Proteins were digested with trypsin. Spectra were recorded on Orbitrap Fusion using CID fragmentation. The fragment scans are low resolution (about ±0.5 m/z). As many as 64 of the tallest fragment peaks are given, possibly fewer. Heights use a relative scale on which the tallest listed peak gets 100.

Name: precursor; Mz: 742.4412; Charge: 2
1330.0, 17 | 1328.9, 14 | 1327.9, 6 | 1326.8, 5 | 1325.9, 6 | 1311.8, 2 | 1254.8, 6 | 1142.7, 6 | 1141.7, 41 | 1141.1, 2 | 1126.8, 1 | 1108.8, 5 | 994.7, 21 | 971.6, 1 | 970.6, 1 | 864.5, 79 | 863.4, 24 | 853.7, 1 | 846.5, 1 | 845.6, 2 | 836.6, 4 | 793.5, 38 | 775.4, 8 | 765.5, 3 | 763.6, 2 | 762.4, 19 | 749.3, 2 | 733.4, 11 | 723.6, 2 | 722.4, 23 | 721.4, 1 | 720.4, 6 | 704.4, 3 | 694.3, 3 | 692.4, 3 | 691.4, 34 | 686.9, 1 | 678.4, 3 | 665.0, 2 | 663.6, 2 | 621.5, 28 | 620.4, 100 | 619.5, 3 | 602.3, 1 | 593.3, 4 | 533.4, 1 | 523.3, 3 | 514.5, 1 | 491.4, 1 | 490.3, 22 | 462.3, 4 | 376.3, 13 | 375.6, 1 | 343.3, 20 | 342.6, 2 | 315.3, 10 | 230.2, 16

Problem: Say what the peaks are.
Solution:
- y1, 376.3
- y2, 523.3
- y3, 620.4
- y4, 691.4
- y5, 762.4
- y6, 863.4
- y7, 994.7
- y8, 1141.7
- b1, 343.3
- b2, 490.3
- b4, 722.4
- b5, 793.5
- b6, 864.5
- b8, 1108.8
- b4-H2O, 704.4
- b5-H2O, 775.4
- a1, 315.3
- a2, 462.3
- a3, 593.3
- a5, 765.5
- a6, 836.6
- parent-H2O++, 733.4
- b2 M+1, 491.4
- y4 M+1, 692.4
- y8 M+1, 1142.7

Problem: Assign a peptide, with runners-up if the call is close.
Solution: (+229.16)-IFMTAAPFK(+229.16) (99%)

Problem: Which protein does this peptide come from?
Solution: Elongation factor 2 (PAPYR_8680, A0ABQ8UCI6), residues 646 to 654; the same sequence is also encoded elsewhere (other genes: 1).

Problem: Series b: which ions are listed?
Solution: b1, b2, b4, b5, b6 and b8.

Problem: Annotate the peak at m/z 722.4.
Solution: m/z 722.4 is labelled b4, which refers to the first 4 residues (IFMT), charge 1+.

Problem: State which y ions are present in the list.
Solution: y1, y2, y3, y4, y5, y6, y7 and y8.